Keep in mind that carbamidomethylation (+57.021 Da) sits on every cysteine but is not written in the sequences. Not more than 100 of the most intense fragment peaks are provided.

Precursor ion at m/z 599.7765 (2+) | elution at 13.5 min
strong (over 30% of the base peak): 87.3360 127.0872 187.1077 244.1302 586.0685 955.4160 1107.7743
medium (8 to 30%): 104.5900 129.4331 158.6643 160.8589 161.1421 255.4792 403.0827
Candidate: NGDRGETGPAGPA - 60%
Measured neutral mass: 1197.538 Da
Fragment assignments:
- y2, 187.1077
- y3, 244.1302
- b10, 955.4160

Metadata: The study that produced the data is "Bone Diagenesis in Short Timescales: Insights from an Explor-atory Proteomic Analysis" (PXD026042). Sample species: Rattus rattus. For digestion, trypsin was used. Spectra from Q Exactive HF.